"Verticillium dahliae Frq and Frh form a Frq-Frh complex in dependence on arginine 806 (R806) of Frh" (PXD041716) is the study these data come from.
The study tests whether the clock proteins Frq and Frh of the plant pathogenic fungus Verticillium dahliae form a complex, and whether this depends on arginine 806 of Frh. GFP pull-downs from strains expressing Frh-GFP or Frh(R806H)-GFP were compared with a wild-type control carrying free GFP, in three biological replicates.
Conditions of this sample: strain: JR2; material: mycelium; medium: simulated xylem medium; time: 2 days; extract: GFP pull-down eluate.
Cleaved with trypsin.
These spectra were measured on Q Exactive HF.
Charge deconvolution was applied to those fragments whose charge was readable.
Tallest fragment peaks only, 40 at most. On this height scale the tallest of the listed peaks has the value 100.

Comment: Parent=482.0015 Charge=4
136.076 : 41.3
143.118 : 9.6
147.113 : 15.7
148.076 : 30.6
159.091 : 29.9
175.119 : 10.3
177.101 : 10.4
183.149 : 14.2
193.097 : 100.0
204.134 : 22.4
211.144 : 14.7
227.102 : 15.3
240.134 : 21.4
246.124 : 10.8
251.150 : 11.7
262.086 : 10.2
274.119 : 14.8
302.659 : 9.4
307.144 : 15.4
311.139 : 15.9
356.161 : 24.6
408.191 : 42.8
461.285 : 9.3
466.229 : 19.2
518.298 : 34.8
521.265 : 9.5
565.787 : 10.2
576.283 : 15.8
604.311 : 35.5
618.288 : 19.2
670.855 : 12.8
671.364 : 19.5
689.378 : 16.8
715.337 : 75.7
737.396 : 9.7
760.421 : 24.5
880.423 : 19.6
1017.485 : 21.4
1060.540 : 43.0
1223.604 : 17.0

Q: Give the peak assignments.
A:
- y1, 147.113
- y2, 307.144
- y3, 408.191
- y5, 604.311
- y5++, 302.659
- y7, 880.423
- y8, 1017.485
- y9++, 565.787
- y11++, 670.855
- y6-H2O, 715.337
- b2-H2O, 240.134
- b4-H2O, 466.229
- internal PLLH, 461.285
- internal PLLHFE, 737.396

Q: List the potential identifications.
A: EKPETPLLHFEPVTC[Carbamidomethyl]K
Est. probability: 0.99

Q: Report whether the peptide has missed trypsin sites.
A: There are none.